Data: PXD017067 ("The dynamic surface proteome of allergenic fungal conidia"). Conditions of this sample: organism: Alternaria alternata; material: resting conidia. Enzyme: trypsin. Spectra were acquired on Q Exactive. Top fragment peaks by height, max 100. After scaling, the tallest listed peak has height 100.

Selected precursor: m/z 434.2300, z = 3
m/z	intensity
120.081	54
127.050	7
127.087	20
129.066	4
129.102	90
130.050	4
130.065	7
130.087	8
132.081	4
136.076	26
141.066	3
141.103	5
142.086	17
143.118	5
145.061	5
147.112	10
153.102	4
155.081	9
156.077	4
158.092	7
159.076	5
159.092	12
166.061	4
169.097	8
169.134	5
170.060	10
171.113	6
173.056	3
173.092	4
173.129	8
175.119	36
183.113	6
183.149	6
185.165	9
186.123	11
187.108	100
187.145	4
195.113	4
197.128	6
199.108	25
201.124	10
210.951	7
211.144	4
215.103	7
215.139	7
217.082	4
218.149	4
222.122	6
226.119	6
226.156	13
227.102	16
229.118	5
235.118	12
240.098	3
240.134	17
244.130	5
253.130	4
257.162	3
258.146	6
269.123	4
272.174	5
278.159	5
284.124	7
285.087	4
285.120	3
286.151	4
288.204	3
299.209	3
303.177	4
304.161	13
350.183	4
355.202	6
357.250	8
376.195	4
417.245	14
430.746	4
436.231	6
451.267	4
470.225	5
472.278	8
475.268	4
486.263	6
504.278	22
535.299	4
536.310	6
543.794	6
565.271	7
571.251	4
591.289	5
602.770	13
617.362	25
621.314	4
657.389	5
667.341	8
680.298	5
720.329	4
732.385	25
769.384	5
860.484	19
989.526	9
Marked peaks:
m/z 175.119: y1 +R
m/z 304.161: y2 +E
m/z 417.245: y3 +L
m/z 504.278: y4 +S
m/z 617.362: y5 +L
m/z 732.385: y6 +D
m/z 860.484: y7 +K
m/z 430.746: y7(2+)
m/z 989.526: y8 +E
m/z 543.794: y9(2+) +P
m/z 215.103: b2 +DV
m/z 158.092: y1-17
m/z 286.151: y2-18
m/z 486.263: y4-18
m/z 244.130: y4-17(2+)
m/z 187.108: a2
m/z 470.225: int PEKD
Suggested sequence: DVPEKDLSLER
Probability correct: 99%
Monoisotopic mass: 1299.6670 Da
Error: +0.9 ppm
Matched intensity: 30%
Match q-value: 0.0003